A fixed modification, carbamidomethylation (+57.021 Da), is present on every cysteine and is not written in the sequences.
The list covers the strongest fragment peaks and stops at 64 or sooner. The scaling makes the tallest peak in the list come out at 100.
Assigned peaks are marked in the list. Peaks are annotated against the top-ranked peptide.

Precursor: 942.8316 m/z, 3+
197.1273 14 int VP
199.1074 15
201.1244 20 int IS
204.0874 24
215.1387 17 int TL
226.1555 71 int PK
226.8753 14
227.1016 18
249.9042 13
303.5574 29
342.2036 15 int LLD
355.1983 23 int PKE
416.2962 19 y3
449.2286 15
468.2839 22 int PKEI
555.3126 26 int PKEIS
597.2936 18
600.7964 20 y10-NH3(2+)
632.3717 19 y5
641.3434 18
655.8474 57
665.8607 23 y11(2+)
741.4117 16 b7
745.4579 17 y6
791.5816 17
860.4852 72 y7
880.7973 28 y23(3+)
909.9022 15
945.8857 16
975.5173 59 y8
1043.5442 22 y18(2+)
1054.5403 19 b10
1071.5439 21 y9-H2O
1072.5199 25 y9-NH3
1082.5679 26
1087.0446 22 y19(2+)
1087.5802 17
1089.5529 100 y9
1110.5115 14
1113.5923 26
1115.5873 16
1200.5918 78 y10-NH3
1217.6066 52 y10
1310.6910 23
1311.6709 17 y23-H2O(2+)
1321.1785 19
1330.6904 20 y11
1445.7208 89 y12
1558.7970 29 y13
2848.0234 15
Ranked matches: {"SVPKEISPDTTLLDLQNN[Deamidated]DISELRK": "confident, 98%"}
Molecular formula: C121H204N32O45
Share of listed intensity explained: 70%
Backbone bonds with an ion: 14 of 24
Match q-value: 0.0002

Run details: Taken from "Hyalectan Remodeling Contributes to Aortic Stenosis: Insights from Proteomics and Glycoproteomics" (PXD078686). Species of origin: Homo sapiens. Sample details: material: aortic valve leaflet; extract: 4 M guanidine hydrochloride extract (core matrisome), deglycosylated. Enzymatic digestion was performed using trypsin. Run on Q Exactive HF, fragmented with HCD.